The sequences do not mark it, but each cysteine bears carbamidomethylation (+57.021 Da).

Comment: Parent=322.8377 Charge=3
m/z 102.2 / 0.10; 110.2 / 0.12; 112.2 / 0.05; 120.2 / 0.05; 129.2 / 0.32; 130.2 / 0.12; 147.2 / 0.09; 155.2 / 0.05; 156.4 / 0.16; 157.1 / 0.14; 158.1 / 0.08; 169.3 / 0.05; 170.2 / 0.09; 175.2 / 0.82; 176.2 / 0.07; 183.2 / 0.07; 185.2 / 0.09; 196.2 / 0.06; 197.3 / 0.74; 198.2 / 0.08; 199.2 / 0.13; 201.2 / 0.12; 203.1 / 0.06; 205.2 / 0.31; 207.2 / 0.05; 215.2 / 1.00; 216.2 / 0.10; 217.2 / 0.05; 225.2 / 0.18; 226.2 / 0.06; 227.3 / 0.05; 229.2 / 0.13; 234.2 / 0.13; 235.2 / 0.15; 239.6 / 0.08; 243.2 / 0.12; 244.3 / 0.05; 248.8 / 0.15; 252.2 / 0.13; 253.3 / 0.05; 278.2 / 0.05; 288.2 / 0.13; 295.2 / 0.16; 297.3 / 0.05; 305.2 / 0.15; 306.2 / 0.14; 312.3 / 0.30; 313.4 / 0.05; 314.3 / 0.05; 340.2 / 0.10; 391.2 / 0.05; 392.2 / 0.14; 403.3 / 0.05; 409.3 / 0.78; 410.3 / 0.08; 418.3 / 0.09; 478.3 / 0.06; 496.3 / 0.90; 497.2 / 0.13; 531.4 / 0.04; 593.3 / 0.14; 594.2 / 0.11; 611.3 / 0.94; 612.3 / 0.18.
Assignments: 175.2: y1, 312.3: y2, 409.3: y3, 205.2: y3^2, 496.3: y4, 248.8: y4^2, 611.3: y5, 243.2: b2, 295.2: y2-17, 391.2: y3-18, 392.2: y3-17, 478.3: y4-18, 225.2: b2-18, 215.2: a2, 110.2: Imm-H, 410.3: y3 M+1, 497.2: y4 M+1, 612.3: y5 M+1
Best hit: IEIDSPHR
Estimated confidence: 0.99
PTMs: none; Precursor error: -1.8 ppm; Stretches of unproven order: I1-E2

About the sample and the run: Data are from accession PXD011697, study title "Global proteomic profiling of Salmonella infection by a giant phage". The sample: organism: Salmonella enterica serovar Typhimurium; material: cells; medium: M9CA medium with glucose. Cleavage enzyme: trypsin. Data acquired on Orbitrap Fusion Lumos. Expect fragment mass errors of up to 0.5 m/z.